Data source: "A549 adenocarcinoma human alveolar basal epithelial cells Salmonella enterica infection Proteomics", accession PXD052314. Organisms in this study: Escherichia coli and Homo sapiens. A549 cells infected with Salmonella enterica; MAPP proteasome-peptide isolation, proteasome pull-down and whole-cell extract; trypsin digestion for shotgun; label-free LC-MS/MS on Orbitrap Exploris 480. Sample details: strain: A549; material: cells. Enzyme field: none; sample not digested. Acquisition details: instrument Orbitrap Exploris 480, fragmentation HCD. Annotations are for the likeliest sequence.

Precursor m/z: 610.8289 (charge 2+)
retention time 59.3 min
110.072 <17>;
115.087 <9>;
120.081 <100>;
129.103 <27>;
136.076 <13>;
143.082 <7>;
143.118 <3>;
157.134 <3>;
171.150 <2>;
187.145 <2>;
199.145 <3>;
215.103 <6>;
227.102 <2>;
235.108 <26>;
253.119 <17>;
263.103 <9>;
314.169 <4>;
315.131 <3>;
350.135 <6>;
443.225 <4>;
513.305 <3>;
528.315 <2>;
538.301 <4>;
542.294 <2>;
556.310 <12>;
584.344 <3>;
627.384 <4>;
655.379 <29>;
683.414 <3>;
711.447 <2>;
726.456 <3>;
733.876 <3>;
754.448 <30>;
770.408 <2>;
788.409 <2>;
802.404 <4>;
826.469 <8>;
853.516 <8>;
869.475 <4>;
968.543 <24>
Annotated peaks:
253.119 → y2 +FS
143.082 → b2 +AA
315.131 → b4 +GD
443.225 → b5 +K
556.310 → b6 +L
655.379 → b7 +V
754.448 → b8 +V
853.516 → b9 +V
968.543 → b10 +D
235.108 → y2-18
350.135 → y3-18
538.301 → b6-18
115.087 → a2
528.315 → a6
627.384 → a7
726.456 → a8
171.150 → internal VV-28
199.145 → internal VV
215.103 → internal VD
263.103 → internal DF
314.169 → internal VVD
120.081 → imm F
Candidate: AAGDKLVVVDFS
How sure: 99%
Chemical formula: C55H89N13O18 | Calculated monoisotopic mass: 1219.6449 Da | Error: -1.3 ppm | Matched intensity: 75% | Backbone bonds with an ion: 8 of 11 | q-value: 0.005 | Protein match: Thioredoxin (TXN, P10599) | Protein's organism: Homo sapiens | Order not fixed by the main ion series: G3-D4, F11-S12